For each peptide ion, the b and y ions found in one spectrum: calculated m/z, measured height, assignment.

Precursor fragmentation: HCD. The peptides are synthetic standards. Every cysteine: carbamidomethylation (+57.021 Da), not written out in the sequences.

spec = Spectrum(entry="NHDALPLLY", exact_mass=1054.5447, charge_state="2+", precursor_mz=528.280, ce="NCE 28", productMz=[182.08, 252.11, 276.13, 295.17, 324.66, 367.14, 381.20, 408.25, 437.74, 438.17, 505.30, 551.26, 618.39, 648.31, 761.39, 874.48], RelativeIntensity=[67, 6, 1, 46, 76, 5, 16, 1, 5, 19, 10, 86, 1, 8, 100, 21], ann=["y1+", "b2+", "b5++", "y2+", "b6++", "b3+", "b7++", "y3+", "b8++", "b4+", "y4+", "b5+", "y5+", "b6+", "b7+", "b8+"])

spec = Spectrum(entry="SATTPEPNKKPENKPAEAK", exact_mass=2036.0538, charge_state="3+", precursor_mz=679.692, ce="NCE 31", productMz=[147.11, 159.08, 218.15, 260.12, 361.17, 418.23, 492.26, 515.28, 556.31, 620.36, 643.38, 677.38, 725.90, 757.42, 761.90, 790.43, 838.95, 889.48, 910.46, 940.00, 983.52, 1054.55, 1111.61, 1450.80], RelativeIntensity=[5, 20, 16, 15, 2, 2, 11, 13, 2, 2, 2, 2, 54, 4, 1, 5, 100, 17, 7, 18, 28, 3, 5, 3], ann=["y1+", "b2+", "y2+", "b3+", "b4+", "y4+", "y9++", "y5+", "y10++", "y11++", "y6+", "y12++", "y13++", "y7+", "b14++", "y14++", "y15++", "y16++", "b17++", "y17++", "y9+", "b10+", "y10+", "y13+"])

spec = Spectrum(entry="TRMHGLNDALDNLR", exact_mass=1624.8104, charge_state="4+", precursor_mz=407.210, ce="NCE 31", productMz=[175.12, 258.16, 259.14, 263.63, 288.20, 292.14, 309.15, 315.68, 348.68, 389.20, 402.25, 405.71, 413.21, 463.22, 498.74, 517.27, 526.26, 555.28, 583.28, 612.79, 630.36, 696.36, 701.39, 810.40, 925.43, 996.47], RelativeIntensity=[9, 2, 1, 2, 5, 8, 1, 1, 7, 1, 19, 21, 1, 100, 15, 42, 9, 1, 6, 1, 10, 2, 1, 1, 1, 1], ann=["y1+", "b2+", "y4++", "b4++", "y2+", "b5++", "b8+++", "y5++", "b6++", "b3+", "y3+", "b7++", "y11+++", "b8++", "b9++", "y4+", "b4+", "b10++", "b5+", "b11++", "y5+", "b6+", "y6+", "b7+", "b8+", "b9+"])

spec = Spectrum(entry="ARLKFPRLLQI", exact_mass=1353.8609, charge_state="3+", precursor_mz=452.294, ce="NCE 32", productMz=[132.10, 228.15, 235.17, 260.16, 308.70, 341.23, 435.28, 469.32, 491.82, 548.36, 612.39, 616.39, 642.42, 642.43, 739.48], RelativeIntensity=[38, 11, 3, 2, 32, 6, 29, 36, 29, 90, 100, 7, 3, 3, 14], ann=["y1+", "b2+", "b4++", "y2+", "b5++", "b3+", "b7++", "b4+", "b8++", "b9++", "b10++", "b5+", "y10++", "y5+", "y6+"])

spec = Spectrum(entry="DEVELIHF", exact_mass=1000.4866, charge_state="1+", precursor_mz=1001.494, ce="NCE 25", productMz=[245.08, 303.15, 344.15, 416.23, 473.19, 529.31, 586.27, 658.36, 699.36, 757.42, 836.41, 886.47], RelativeIntensity=[3, 100, 6, 20, 25, 8, 46, 8, 24, 4, 45, 4], ann=["b2+", "y2+", "b3+", "y3+", "b4+", "y4+", "b5+", "y5+", "b6+", "y6+", "b7+", "y7+"])

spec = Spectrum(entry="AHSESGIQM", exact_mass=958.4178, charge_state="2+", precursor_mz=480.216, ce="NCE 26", productMz=[150.06, 209.10, 278.12, 296.14, 341.66, 405.69, 425.18, 448.22, 512.21, 569.23, 664.30, 682.32, 810.37], RelativeIntensity=[42, 5, 24, 2, 16, 3, 5, 1, 4, 72, 11, 100, 47], ann=["y1+", "b2+", "y2+", "b3+", "b7++", "b8++", "b4+", "y4+", "b5+", "b6+", "y6+", "b7+", "b8+"])

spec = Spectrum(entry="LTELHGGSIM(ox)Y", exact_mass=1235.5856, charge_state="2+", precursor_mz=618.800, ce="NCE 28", productMz=[182.08, 215.14, 326.18, 329.12, 344.18, 398.20, 442.20, 454.75, 457.27, 511.73, 528.26, 529.23, 562.26, 594.32, 643.28, 651.35, 708.37, 780.33, 795.40, 893.42, 908.48, 1022.46, 1055.52, 1123.51], RelativeIntensity=[56, 23, 13, 100, 10, 10, 5, 19, 3, 1, 35, 1, 2, 17, 3, 5, 9, 6, 38, 4, 53, 13, 30, 9], ann=["y1+", "b2+", "b6++", "y2+", "b3+", "b8++", "y3+", "b9++", "b4+", "y9++", "b10++", "y4+", "y10++", "b5+", "y6+", "b6+", "b7+", "y7+", "b8+", "y8+", "b9+", "y9+", "b10+", "y10+"])

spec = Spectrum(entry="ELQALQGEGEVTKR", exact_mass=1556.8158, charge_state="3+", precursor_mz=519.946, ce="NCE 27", productMz=[152.11, 175.12, 243.13, 252.17, 303.21, 345.20, 371.19, 404.26, 409.72, 438.23, 442.23, 502.26, 503.33, 555.31, 558.80, 594.32, 632.37, 658.35, 689.39, 714.89, 818.44, 875.46, 1003.52, 1116.60], RelativeIntensity=[1, 3, 6, 1, 1, 8, 3, 4, 2, 43, 2, 47, 5, 1, 61, 100, 2, 48, 13, 2, 4, 21, 6, 2], ann=["y2++", "y1+", "b2+", "y4++", "y2+", "y6++", "b3+", "y3+", "y7++", "y8++", "b4+", "y9++", "y4+", "b5+", "y10++", "y11++", "y5+", "y12++", "y6+", "y13++", "y7+", "y8+", "y9+", "y10+"])